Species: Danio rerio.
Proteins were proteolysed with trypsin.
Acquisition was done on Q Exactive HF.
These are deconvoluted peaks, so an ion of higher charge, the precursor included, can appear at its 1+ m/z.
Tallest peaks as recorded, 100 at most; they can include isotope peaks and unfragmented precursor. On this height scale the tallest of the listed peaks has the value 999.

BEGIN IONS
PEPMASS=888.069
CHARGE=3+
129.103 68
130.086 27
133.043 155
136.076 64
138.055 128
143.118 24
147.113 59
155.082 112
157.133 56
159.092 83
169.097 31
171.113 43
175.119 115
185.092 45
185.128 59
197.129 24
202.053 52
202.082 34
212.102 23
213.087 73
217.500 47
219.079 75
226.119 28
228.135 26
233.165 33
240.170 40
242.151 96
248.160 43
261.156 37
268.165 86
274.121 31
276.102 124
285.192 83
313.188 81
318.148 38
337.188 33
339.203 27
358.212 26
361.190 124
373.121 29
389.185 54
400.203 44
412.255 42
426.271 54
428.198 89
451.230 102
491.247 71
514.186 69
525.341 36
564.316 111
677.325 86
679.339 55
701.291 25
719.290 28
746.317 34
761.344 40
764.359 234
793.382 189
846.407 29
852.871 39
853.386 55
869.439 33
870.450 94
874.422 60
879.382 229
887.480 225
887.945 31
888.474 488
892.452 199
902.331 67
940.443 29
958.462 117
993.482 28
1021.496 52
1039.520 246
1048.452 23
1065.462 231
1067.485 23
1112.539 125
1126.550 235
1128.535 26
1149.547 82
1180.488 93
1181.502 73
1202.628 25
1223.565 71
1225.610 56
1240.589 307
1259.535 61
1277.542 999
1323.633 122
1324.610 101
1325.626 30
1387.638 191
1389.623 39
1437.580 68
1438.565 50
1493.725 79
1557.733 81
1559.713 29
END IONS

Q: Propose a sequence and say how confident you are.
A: {"ALGALVDSC[+57.0215]APGLC[+57.0215]PDWDSWDQTK": "99%"}

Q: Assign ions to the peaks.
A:
mz,ion
1277.542,y(10)
764.359,y(6)
1065.462,y(8)
879.382,y(7)
133.043,imm. C(cam)
1112.539,b(12)
958.462,b(10)
242.151,b(3)
1180.488,y(9)
428.198,internal PGLC[+57.0215]
268.165,internal PGL
677.325,y(5)
285.192,a(4)
159.092,imm. W
313.188,b(4)
491.247,y(4)
129.103,y(1)-18
1437.580,y(11)
1259.535,y(10)-18
185.128,b(2)
147.113,y(1)
1225.610,b(13)
157.133,a(2)
426.271,b(5)
248.160,y(2)
852.871,y(14)^2
525.341,b(6)
940.443,b(10)-18
719.290,y(11)^2
226.119,internal APG
339.203,internal APGL
130.086,y(1)-17
358.212,y(3)-18
1048.452,y(8)-17